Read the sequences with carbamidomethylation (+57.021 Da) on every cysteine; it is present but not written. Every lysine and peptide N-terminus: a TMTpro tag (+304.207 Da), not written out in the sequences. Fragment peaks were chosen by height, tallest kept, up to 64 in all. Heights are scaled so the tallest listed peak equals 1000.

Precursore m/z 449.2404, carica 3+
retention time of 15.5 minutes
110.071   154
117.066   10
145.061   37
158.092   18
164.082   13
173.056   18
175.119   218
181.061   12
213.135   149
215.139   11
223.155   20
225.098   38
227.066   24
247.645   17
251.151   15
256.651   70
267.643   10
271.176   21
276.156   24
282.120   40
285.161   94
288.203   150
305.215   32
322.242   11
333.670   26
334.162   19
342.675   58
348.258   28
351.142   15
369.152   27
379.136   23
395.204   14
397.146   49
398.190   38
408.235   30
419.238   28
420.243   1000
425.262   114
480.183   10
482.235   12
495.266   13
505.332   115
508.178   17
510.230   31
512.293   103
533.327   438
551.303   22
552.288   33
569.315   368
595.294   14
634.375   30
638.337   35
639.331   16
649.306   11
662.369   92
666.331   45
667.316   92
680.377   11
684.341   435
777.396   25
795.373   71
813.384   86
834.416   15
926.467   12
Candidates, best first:
1) DLEN[+0.9840]GSHIR, 99%
Theoretical neutral mass: 1344.6958 Da | Precursor error: +2.6 ppm | Matched intensity: 93% | Cleavages seen: 8 of 8 | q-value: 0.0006 | Protein's organism: Homo sapiens | Observed mass: 1344.699 Da | Order not fixed by the main ion series: none
Annotation: 110.071: H immonium, 117.066: internal GS-CO, 145.061: internal GS, 158.092: y1-NH3, 173.056: internal N[+0.9840]G, 175.119: y1, 213.135: y3^2+, 223.155: internal HI-CO, 225.098: internal SH, 247.645: y4-H2O^2+, 251.151: internal HI, 256.651: y4^2+, 271.176: y2-NH3, 276.156: y5-H2O^2+, 282.120: internal GSH, 285.161: y5^2+, 288.203: y2, 305.215: whole tag, 333.670: y6-H2O^2+, 334.162: y6-NH3^2+, 342.675: y6^2+, 395.204: internal GSHI, 397.146: internal N[+0.9840]GSH, 398.190: y7-H2O^2+, 408.235: y3-NH3, 420.243: b1, 425.262: y3, 495.266: y4-NH3, 505.332: a2, 512.293: y4, 533.327: b2, 551.303: y5-H2O, 552.288: y5-NH3, 569.315: y5, 634.375: a3, 662.369: b3, 666.331: y6-H2O, 667.316: y6-NH3, 684.341: y6, 777.396: b4, 795.373: y7-H2O, 813.384: y7, 834.416: b5, 926.467: y8

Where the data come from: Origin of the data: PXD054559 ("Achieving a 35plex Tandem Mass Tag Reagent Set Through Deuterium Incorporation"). Origin (species): Homo sapiens. Sample details: material: cells. Digestion was done with trypsin. The spectra were recorded with HCD fragmentation.